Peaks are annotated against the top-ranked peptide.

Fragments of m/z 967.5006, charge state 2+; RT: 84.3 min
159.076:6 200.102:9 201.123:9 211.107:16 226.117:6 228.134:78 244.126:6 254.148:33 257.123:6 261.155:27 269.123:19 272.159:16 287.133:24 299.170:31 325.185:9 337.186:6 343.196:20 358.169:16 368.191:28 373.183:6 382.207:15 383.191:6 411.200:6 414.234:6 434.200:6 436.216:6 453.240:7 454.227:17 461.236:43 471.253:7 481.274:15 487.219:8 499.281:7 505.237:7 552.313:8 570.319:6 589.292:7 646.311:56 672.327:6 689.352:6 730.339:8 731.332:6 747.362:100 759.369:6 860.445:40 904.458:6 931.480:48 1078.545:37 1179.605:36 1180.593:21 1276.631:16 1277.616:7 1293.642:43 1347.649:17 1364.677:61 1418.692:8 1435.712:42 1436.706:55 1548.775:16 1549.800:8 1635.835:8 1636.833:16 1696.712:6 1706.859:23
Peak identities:
261.155 → y2
461.236 → y4
589.292 → y5
646.311 → y6
747.362 → y7
860.445 → y8
931.480 → y9
1078.545 → y10
1179.605 → y11
1293.642 → y12
1364.677 → y13
1435.712 → y14
1548.775 → y15
1635.835 → y16
1706.859 → y17
228.134 → b2
299.170 → b3
499.281 → b5
570.319 → b6
244.126 → y2-NH3
730.339 → y7-NH3
1276.631 → y12-NH3
1347.649 → y13-NH3
1418.692 → y14-NH3
211.107 → b2-NH3
368.191 → b4-H2O
481.274 → b5-H2O
552.313 → b6-H2O
159.076 → internal AS
200.102 → internal QA
201.123 → internal SL
254.148 → internal ASL-H2O
257.123 → internal AAN
269.123 → internal QAS-H2O
272.159 → internal ASL
287.133 → internal QAS
343.196 → internal ASLA
358.169 → internal AANT
434.200 → internal ANTF
1436.706 → y14 13C
Assignment: VQASLAANTFAITGQAENK 0.99
Elemental formula: C83H136N24O29
Monoisotopic mass: 1932.9905 Da
Error: -2.0 ppm
Cleavages seen: 15 of 18
Source protein: Transcription factor BTF3 (MEDL_8644, A0A8S3Q9C1)
Position in protein: 98-116
Observed mass: 1932.987 Da
Residues whose order the peaks leave open: V1-Q2, A16-E17, N18-K19

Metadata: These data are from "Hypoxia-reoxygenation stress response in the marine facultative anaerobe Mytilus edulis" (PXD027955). Organism of origin: Mytilus edulis. Recorded for this sample: material: digestive gland mitochondria; extract: phosphoprotein enrichment; treatment: normoxic control. The digestion used trypsin. Acquired on Q Exactive.